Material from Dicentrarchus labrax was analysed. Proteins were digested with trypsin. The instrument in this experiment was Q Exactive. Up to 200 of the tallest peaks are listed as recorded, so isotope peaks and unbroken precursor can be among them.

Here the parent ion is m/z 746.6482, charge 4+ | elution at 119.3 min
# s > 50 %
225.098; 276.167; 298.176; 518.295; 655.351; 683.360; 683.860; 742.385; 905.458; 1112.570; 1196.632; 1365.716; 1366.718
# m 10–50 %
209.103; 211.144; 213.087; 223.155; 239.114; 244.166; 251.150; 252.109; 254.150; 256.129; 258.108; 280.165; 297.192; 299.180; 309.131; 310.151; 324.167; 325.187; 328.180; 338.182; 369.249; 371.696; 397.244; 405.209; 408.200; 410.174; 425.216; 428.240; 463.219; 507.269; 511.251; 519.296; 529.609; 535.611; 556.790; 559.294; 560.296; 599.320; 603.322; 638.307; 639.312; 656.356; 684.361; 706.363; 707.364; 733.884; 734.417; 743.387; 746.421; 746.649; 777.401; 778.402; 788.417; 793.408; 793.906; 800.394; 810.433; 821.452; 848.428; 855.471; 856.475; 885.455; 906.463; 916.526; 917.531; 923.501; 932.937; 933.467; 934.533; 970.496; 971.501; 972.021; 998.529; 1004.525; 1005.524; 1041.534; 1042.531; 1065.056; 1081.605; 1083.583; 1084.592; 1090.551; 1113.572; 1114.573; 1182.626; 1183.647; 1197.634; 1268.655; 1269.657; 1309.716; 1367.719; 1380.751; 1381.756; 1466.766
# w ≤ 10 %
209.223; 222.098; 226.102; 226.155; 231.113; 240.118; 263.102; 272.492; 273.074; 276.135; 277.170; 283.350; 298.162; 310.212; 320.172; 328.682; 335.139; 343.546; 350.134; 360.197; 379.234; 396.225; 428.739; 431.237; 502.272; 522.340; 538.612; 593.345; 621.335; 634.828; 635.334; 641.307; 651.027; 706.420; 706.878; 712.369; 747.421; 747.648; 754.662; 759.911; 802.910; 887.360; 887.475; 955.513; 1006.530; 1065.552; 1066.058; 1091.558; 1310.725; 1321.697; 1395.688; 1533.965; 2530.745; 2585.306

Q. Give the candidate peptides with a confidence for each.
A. SPLVSHLSLFDIAHTPGVAADLSHIETR
Confidence: very high, 99%

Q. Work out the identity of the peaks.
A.
mz,ion
209.103,internal-AH
211.144,internal-PL
223.155,internal-HL-CO
225.098,internal-SH
226.102,internal-SH M+1
239.114,internal-HT
240.118,internal-HT M+1
251.150,internal-HL
254.150,internal-PGV
256.129,internal-TPG
258.108,internal-AAD
263.102,internal-FD
276.167,y2
277.170,y2 M+1
280.165,b3-H2O
298.176,b3
299.180,b3 M+1
310.151,internal-AHT
310.212,internal-PLV
320.172,internal-SHL-H2O
324.167,y8+++
325.187,internal-PGVA
328.180,y5++
328.682,y5++ M+1
338.182,internal-SHL
369.249,a4
371.696,y6++
379.234,b4-H2O
396.225,internal-PGVAA
397.244,b4
405.209,y3
425.216,internal-SHLS
428.240,y7++
428.739,y7++ M+1
463.219,internal-SLFD
511.251,internal-PGVAAD
518.295,y4
519.296,y4 M+1
556.790,y10++
593.345,a6
603.322,b6-H2O
621.335,b6
634.828,y12++
635.334,y12++ M+1
655.351,y5
656.356,y5 M+1
683.360,y13++
683.860,y13++ M+1
684.361,y13++ M+2
706.420,a7
733.884,y14++
734.417,b7
742.385,y6
743.387,y6 M+1
746.649,prec++++
788.417,y22+++
793.408,y15-H2O++
793.906,y15-NH3++
821.452,b8
855.471,y7
856.475,y7 M+1
916.526,b9-H2O
917.531,b9-H2O M+1
934.533,b9
970.496,y8
971.501,y8 M+1
972.021,b19++
998.529,b20-H2O++
1041.534,y9
1042.531,y9 M+1
1065.056,b21++
1065.552,b21++ M+1
1066.058,b21++ M+2
1081.605,b10
1112.570,y10
1113.572,y10 M+1
1114.573,y10 M+2
1196.632,b11
1197.634,b11 M+1
1268.655,y12
1269.657,y12 M+1
1309.716,b12
1310.725,b12 M+1
1365.716,y13
1366.718,y13 M+1
1367.719,y13 M+2
1380.751,b13
1381.756,b13 M+1
1466.766,y14

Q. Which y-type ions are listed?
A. y2, y3, y4, y5, y6, y7, y8, y9, y10, y12, y13, y14 and y22.

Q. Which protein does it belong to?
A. Malate dehydrogenase (A0A8C4I617), residues 46 to 73.

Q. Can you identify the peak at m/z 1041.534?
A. The peak at m/z 1041.534 belongs to y9, i.e. the last 9 residues (ADLSHIETR), charge 1+.

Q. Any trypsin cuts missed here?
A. The peptide contains none.